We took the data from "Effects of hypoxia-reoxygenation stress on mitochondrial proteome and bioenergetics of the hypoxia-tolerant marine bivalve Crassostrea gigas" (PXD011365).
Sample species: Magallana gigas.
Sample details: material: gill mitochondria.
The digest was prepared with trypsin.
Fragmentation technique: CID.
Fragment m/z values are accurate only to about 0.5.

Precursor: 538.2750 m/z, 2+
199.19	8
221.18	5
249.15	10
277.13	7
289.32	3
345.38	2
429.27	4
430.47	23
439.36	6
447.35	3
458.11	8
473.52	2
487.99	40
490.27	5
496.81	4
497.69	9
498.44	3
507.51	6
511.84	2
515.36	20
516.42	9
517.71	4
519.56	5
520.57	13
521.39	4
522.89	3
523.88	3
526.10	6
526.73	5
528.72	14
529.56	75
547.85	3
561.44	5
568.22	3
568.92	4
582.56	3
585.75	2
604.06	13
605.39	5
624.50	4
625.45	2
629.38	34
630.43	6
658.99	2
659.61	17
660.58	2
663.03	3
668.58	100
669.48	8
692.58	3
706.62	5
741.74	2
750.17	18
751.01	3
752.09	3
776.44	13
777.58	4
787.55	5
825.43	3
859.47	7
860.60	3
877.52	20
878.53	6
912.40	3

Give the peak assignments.
289.32: y3+ +AAK, 515.36: y5+ +PE, 629.38: y6+ +N, 776.44: y7+ +F, 877.52: y8+ +T, 487.99: y9++ +P, 199.19: b2+ +TP, 447.35: b4+ +TF, 561.44: b5+ +N, 787.55: b7+ +PE, 859.47: y8-H2O+, 430.47: y8-H2O++, 429.27: b4-H2O+, 912.40: b9-NH3+, 529.56: precursor-H2O++, 516.42: y5+ isotope, 777.58: y7+ isotope, 860.60: y8-H2O+ isotope, 878.53: y8+ isotope

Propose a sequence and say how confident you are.
TPTFNPEAAK
Estimated probability: 0.99

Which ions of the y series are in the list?
y3, y5, y6, y7, y8 and y9.

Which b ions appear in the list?
b2, b4, b5 and b7.

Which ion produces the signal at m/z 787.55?
m/z 787.55 = b7+; the first 7 residues (TPTFNPE), charge 1+.

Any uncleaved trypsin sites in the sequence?
It has none.